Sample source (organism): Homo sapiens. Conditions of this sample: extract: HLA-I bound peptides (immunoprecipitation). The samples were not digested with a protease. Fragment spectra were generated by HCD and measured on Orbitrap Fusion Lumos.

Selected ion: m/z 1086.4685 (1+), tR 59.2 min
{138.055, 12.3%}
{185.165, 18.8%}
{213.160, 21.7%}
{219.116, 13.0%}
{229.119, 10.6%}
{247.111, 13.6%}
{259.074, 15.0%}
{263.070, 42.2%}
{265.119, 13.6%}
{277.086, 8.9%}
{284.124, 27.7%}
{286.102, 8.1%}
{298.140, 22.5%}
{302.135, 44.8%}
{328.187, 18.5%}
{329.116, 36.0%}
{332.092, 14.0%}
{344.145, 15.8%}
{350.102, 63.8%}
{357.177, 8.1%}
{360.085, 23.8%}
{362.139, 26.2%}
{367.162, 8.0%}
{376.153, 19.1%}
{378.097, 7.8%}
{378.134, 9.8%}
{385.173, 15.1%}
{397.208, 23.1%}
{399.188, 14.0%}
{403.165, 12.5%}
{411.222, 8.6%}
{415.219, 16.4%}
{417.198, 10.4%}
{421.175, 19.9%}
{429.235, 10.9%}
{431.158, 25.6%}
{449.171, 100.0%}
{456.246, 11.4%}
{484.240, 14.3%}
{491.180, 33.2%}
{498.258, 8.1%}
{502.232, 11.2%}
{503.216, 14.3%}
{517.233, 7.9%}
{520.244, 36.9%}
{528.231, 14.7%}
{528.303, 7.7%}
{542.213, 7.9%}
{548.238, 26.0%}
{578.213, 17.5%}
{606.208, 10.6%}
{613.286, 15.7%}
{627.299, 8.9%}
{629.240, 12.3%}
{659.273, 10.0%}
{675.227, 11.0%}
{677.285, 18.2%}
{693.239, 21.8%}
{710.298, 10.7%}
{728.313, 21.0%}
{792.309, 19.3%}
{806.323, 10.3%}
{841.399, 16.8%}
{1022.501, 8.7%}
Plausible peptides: {"VSDM(ox)VEDLY": "confident"}
Molecular formula: C46H71N9O19S | Precursor mass error: +2.3 ppm | Intensity explained: 47% | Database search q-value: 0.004 | From protein: TPR and ankyrin repeat-containing protein 1 (TRANK1, O15050) | Location: 2844-2852 | Precursor neutral mass: 1085.461 Da | Stretches of unproven order: V1-D3, L8-Y9
Interpreted peaks:
449.171	b4
350.102	int SDM(ox)
302.135	b3
520.244	a5
491.180	int DM(ox)VE
362.139	int DM(ox)V
548.238	b5
431.158	b4-H2O
728.313	b7-CH4SO
421.175	a4
792.309	b7
376.153	int M(ox)VE
677.285	b6
841.399	b8-CH4SO
344.145	int VED
613.286	b6-CH4SO
385.173	b4-CH4SO
484.240	b5-CH4SO
332.092	int SDM(ox)-H2O
659.273	b6-H2O